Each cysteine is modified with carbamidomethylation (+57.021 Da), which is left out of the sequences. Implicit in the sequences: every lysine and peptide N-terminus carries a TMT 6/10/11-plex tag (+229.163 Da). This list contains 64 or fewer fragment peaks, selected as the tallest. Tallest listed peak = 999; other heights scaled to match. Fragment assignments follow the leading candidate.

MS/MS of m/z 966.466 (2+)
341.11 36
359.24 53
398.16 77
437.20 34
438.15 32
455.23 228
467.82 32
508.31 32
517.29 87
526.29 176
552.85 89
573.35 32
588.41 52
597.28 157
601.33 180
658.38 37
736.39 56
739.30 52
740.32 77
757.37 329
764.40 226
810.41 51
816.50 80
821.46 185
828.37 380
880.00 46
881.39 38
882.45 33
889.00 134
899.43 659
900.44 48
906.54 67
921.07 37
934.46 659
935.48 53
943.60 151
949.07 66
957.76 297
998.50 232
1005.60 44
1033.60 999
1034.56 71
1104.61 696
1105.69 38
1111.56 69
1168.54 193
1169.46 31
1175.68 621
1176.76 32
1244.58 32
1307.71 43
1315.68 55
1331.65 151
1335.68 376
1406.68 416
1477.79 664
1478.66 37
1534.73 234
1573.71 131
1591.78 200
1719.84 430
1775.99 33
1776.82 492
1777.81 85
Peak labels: y3 +QGH = 341.11, y6 +AGG = 526.29, y7 +A = 597.28, y8 +C = 757.37, y9 +A = 828.37, y10 +A = 899.43, y11 +V = 998.50, y12 +L = 1111.56, y13 +G = 1168.54, y14 +Y = 1331.65, y17 +GGQ = 1573.71, b1 +E = 359.24, b4 +GGQ = 601.33, b5 +Y = 764.40, b6 +G = 821.46, b7 +L = 934.46, b8 +V = 1033.60, b9 +A = 1104.61, b10 +A = 1175.68, b11 +C = 1335.68, b12 +A = 1406.68, b13 +A = 1477.79, b14 +G = 1534.73, b15 +G = 1591.78, b16 +Q = 1719.84, b17 +G = 1776.82, y5-H2O = 437.20, y6-H2O = 508.31, y8-H2O = 739.30, y8-NH3 = 740.32, y9-H2O = 810.41, y10-H2O = 881.39, a4 = 573.35, a5 = 736.39, a7 = 906.54, a8 = 1005.60, a11 = 1307.71, y5 or b3-H2O = 455.23, prec-H2O++ = 957.76, y10 isotope = 900.44, b7 isotope = 935.48, b8 isotope = 1034.56, b9 isotope = 1105.69, y13 isotope = 1169.46, b10 isotope = 1176.76, b13 isotope = 1478.66, b17 isotope = 1777.81
Suggested sequence: EGGQYGLVAACAAGGQGH, probability 99%
Modified residues: only the fixed ones | Molecular formula: C78[13C]4H127N24[15N]O27S | Order taken from the database: G2-Q4

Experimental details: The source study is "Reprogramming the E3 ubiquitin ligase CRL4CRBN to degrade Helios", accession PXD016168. The biological source of the sample is Homo sapiens. Experimental condition: run type: fraction series; strain: Jurkat; material: cells; health: T-cell acute lymphoblastic leukemia cell line; time: 4 hours; tmt channels: vehicle (DMSO) x3, ALV1 1 µM, ALV2 1 µM; fraction: 7. Enzyme used for proteolysis: trypsin. Which instrument and fragmentation? Orbitrap Fusion Lumos and CID. Fragment tolerance: 0.5 m/z.